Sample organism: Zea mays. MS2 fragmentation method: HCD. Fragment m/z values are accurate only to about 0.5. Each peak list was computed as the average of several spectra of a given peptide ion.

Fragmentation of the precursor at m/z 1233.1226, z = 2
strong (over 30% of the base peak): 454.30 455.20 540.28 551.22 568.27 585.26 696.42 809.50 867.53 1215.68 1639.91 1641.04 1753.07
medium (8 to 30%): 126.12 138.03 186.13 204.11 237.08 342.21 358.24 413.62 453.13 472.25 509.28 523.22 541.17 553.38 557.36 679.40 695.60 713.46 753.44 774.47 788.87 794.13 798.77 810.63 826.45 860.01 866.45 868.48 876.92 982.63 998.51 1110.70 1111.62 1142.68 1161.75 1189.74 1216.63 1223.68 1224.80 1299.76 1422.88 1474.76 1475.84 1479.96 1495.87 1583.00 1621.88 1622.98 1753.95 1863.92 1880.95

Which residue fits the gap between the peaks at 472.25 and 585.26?
For a gap of 113.01, the match is leucine or isoleucine (L/I), with residue mass 113.08.

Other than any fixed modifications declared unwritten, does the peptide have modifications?
Modifications to report: none.

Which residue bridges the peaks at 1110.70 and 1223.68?
The match is leucine or isoleucine (L/I): gap 112.98, residue mass 113.08.

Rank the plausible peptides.
1) GDANNIQIGSGTNIQDNSLVHVAK, 99%

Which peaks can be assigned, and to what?
b4	358.24
y4	454.30
b5	472.25
y5	553.38
a6	557.36
b6-17	568.27
b6	585.26
b7-17	696.42
b7	713.46
y7	753.44
b8-17	809.50
b8-17 isotope	810.63
b8	826.45
b9-17	866.45
y8	867.53
y8 isotope	868.48
y17^2	876.92
y9	982.63
y10	1110.70
y21^2 or b12-17	1111.62
y11	1223.68
y14	1495.87
y16-18	1621.88
y16-18 isotope	1622.98
y16	1639.91
y16 isotope	1641.04
y17	1753.07
y17 isotope	1753.95
y18-17	1863.92
y18	1880.95

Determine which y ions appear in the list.
y4, y5, y7, y8, y9, y10, y11, y14, y16, y17 and y18.

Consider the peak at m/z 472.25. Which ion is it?
The signal at m/z 472.25 corresponds to b5, namely the first 5 residues (GDANN), charge 1+.

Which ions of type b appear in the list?
b4, b5, b6, b7 and b8.